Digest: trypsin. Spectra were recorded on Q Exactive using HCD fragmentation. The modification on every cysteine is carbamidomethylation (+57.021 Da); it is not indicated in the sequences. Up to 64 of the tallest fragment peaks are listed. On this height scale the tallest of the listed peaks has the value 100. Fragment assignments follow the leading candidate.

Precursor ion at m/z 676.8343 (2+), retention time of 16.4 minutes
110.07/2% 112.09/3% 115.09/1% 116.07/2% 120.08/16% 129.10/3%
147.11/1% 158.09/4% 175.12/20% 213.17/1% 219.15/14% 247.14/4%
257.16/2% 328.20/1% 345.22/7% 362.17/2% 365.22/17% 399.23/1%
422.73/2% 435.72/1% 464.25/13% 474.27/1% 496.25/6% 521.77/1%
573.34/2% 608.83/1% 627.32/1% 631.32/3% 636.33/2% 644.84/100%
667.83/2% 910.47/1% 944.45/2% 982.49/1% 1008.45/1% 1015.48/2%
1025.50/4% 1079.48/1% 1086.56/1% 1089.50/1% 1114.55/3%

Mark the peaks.
y1	175.12
y3	345.22
y4	474.27
y5	573.34
y6(2+)	365.22
y7(2+)	422.73
y8(2+)	496.25
b2	247.14
b3	362.17
b8	1008.45
b9	1079.48
y1-NH3	158.09
y2-NH3	257.16
y3-NH3	328.20
y8-CH4SO(2+)	464.25
y9-NH3	1089.50
b8-CH4SO	944.45
b9-CH4SO	1015.48
b10-CH4SO	1114.55
a2	219.15
precursor-CH4SO(2+)	644.84
precursor-H2O(2+)	667.83
imm. R-NH3	112.09
imm. F	120.08

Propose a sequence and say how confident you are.
1. FVDM[+15.9949]DRVEAVR (confident, 99%)

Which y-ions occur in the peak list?
y1, y3, y4, y5, y6, y7 and y8.